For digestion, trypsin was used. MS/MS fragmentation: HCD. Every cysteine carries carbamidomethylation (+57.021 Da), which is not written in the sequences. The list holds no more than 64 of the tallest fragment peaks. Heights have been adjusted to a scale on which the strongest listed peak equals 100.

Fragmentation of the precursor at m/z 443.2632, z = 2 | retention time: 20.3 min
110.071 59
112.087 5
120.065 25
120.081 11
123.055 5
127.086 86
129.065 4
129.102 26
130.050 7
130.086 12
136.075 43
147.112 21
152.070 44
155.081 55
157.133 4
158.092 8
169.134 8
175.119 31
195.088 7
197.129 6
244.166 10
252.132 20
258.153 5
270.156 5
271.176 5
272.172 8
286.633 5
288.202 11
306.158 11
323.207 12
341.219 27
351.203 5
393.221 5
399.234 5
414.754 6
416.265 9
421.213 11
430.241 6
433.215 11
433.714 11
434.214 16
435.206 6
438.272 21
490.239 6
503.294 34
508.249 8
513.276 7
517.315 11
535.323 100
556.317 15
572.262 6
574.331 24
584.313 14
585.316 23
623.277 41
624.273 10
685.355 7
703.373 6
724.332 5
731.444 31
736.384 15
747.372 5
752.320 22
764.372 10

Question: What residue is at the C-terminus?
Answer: Lysine, K.

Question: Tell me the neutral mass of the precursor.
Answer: Evaluating 2 × (m/z − 1.00728) gives 884.512 Da.

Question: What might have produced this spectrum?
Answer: GPPVPPPPK
Match probability: 0.99
Next best: none in contention

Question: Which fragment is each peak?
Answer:
127.086 a2
129.102 y1-H2O
130.086 y1-NH3
147.112 y1
155.081 b2
244.166 y2
252.132 b3
323.207 y3-H2O
341.219 y3
351.203 b4
414.754 y8(2+)
430.241 b5-H2O
438.272 y4
535.323 y5
731.444 y7

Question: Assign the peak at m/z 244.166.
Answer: m/z 244.166 corresponds to y2, i.e. the last 2 residues (PK), charge 1+.

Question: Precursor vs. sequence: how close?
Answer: With a calculated m/z of 443.2633, the error comes to -0.2 ppm.

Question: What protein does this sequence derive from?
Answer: Myc box-dependent-interacting protein 1 (BIN1, O00499, Homo sapiens), residues 338 to 346; number of other genes with the same peptide: 1.

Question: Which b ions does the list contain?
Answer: b2, b3 and b4.